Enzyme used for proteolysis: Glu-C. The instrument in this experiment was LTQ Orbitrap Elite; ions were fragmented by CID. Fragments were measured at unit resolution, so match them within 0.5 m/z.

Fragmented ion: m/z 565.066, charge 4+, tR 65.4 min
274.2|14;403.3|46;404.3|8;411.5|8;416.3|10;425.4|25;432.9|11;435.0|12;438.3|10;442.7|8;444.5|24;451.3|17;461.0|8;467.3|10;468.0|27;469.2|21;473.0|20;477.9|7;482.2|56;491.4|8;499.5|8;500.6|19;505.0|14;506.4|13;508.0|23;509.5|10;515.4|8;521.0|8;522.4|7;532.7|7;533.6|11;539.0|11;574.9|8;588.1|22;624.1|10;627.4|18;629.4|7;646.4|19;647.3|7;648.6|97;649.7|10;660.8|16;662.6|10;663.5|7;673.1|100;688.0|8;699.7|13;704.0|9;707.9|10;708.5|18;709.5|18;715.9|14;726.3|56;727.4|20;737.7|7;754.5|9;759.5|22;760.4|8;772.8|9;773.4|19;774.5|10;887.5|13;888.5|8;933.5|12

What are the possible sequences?
LQHLRNSLPDPVKIQRVDE - 0.99

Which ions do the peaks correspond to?
- 425.4: b7^2
- 444.5: y7^2
- 482.2: b8^2
- 499.5: y13^3
- 588.1: b10^2
- 629.4: y5-17
- 646.4: y5
- 647.3: y5 M+1
- 648.6: y11^2
- 673.1: y17^3
- 759.5: y6
- 760.4: y6 M+1
- 887.5: y7
- 888.5: y7 M+1

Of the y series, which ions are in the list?
y5, y6, y7, y11, y13 and y17.

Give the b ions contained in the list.
b7, b8 and b10.

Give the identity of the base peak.
The peak at m/z 673.1 belongs to y17^3, i.e. the last 17 residues (HLRNSLPDPVKIQRVDE), charge 3+.

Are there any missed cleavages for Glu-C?
No, none.